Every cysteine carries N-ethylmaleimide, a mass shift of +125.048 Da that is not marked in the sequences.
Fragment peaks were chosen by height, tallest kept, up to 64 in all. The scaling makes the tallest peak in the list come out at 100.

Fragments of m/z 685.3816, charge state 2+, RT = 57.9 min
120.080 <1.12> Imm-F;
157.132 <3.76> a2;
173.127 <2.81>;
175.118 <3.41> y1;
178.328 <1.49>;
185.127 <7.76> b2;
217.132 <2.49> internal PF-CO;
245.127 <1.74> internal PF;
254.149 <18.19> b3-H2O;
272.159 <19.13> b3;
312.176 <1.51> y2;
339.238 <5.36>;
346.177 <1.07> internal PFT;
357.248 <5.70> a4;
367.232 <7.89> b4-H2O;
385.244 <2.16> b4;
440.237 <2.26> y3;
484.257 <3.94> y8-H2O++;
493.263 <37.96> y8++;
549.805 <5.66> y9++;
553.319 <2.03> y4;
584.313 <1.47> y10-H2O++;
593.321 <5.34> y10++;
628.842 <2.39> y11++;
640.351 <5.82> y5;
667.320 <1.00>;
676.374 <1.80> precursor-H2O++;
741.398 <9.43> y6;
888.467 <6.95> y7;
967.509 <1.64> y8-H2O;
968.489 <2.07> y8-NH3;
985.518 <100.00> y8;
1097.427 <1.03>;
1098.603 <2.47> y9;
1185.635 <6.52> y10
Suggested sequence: LASLPFTSIQHR 0.99
Chemical formula: C62H100N18O17
Matched intensity: 96%
Neutral mass: 1368.749 Da
Stretches of unproven order: none

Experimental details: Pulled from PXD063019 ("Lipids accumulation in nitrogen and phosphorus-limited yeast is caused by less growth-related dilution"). The study's record names Yarrowia lipolytica and Rhodotorula toruloides. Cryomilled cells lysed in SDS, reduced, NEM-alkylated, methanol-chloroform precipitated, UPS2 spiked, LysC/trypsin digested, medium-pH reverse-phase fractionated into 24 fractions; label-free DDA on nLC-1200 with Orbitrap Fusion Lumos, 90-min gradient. Recorded for this sample: strain: IFO0880; material: cells; method: label-free data-dependent acquisition, Orbitrap Fusion Lumos. Proteolysis was carried out with trypsin. Acquired with HCD fragmentation.